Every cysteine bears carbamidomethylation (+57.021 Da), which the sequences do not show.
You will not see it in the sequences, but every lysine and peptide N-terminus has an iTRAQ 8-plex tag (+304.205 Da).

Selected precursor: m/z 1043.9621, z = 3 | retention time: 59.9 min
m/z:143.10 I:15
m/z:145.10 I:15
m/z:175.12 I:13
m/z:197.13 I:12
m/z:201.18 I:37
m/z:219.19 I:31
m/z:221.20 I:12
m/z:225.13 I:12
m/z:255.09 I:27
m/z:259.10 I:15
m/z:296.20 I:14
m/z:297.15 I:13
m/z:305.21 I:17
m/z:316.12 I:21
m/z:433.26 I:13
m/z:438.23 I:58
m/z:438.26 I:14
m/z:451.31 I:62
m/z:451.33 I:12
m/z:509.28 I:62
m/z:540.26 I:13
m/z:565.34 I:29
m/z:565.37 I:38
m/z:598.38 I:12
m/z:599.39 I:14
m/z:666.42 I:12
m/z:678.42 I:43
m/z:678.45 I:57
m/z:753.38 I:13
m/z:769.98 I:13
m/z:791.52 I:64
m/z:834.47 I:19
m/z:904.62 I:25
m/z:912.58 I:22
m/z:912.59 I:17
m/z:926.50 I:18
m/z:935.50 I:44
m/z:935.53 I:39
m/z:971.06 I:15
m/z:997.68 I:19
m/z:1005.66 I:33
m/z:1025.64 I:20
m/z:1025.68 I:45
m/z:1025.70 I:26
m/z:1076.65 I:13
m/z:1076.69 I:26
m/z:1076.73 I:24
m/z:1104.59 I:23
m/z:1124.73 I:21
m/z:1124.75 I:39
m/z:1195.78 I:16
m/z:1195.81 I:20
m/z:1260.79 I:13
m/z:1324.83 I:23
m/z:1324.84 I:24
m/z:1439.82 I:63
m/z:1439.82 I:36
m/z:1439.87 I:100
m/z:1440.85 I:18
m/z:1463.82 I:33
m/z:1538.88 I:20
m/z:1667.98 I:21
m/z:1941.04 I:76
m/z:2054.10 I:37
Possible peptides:
- QRPLLIVAEDVESDALATLILNK	very high, 99%
Elemental formula: C126[13C]14H241N35[15N]2O42 | Calculated monoisotopic mass: 3128.8270 Da | Explained intensity: 46% | Bonds covered: 18 of 22 | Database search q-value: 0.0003 | Order taken from the database: R2-L5, S13-D14
Annotation:
m/z 1439.87: b10
m/z 1941.04: b15
m/z 791.52: y4
m/z 451.31: y1
m/z 678.45: y3
m/z 1025.68: b6
m/z 935.50: b14(2+)
m/z 1124.75: b7
m/z 565.37: y2
m/z 2054.10: b16
m/z 1005.66: y6
m/z 1076.69: y7
m/z 904.62: y5
m/z 1104.59: b18-H2O(2+)
m/z 1324.83: b9
m/z 1667.98: b12
m/z 997.68: a6
m/z 926.50: b14-H2O(2+)
m/z 912.59: b5
m/z 1195.78: b8
m/z 769.98: b11(2+)
m/z 433.26: b1

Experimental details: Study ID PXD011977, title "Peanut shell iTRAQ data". The sample analysed here came from Arachis hypogaea. Proteins were subjected to digestion with trypsin. Instrument used: TripleTOF 5600.